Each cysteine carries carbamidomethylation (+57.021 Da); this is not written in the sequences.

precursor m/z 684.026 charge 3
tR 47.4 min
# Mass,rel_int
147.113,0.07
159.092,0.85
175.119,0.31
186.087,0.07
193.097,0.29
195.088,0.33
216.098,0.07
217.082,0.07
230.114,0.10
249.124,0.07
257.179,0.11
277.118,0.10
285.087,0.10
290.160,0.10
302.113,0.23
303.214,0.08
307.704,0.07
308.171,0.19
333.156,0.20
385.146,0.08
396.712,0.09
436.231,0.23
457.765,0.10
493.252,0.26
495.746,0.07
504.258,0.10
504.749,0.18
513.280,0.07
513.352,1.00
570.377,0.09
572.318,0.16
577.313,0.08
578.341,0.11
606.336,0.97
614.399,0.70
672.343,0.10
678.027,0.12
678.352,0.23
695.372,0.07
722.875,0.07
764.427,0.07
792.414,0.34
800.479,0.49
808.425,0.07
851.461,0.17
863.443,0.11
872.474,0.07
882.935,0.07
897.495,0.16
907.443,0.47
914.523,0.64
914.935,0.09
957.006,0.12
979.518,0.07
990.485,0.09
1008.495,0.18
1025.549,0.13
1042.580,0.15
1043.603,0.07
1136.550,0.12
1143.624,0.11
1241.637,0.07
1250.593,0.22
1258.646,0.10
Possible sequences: {"HGIQGLWDTQNWTPLKR": 0.99}
PTMs: none
Theoretical neutral mass: 2049.0544 Da
Explained intensity: 83%
Cleavages seen: 15 of 16
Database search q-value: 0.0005
Order taken from the database: P14-L15
Peak identities: immonium W = 159.092, y1 = 175.119, int(QG) = 186.087, b2 = 195.088, int(DT) = 217.082, int(TQ) = 230.114, y4(2+) = 257.179, b3-H2O = 290.160, int(WD) = 302.113, y2 = 303.214, y5(2+) = 307.704, b3 = 308.171, b7(2+) = 396.712, b4 = 436.231, y7(2+) = 457.765, b5 = 493.252, b9-H2O(2+) = 495.746, b9(2+) = 504.749, y8-NH3(2+) = 513.280, y4 = 513.352, y9(2+) = 572.318, a6 = 578.341, b6 = 606.336, y5 = 614.399, parent-H2O(3+) = 678.027, parent-NH3(3+) = 678.352, y11(2+) = 722.875, b7 = 792.414, y6 = 800.479, y14-NH3(2+) = 863.443, y7-NH3 = 897.495, b8 = 907.443, y7 = 914.523, y16(2+) = 957.006, b9-H2O = 990.485, b9 = 1008.495, y8-NH3 = 1025.549, y8 = 1042.580, b10 = 1136.550, y9 = 1143.624, y10-NH3 = 1241.637, b11 = 1250.593, y10 = 1258.646

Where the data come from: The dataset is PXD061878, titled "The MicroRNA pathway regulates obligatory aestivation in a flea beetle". The origin of the sample is Psylliodes chrysocephalus. The study asks whether the microRNA pathway regulates obligatory summer dormancy (aestivation) in the cabbage stem flea beetle. Female adults fed dsRNA against Dicer-1 and Drosha, or control dsRNA against GFP, were sampled before aestivation (5 days) and during aestivation (15 days), with controls also at 30 days. Whole-body proteomes were compared by label-free quantification. Experimental condition: material: whole body, adult females (pool of 4). The peptides result from digestion with trypsin. MS instrument: Q Exactive | fragmentation: HCD.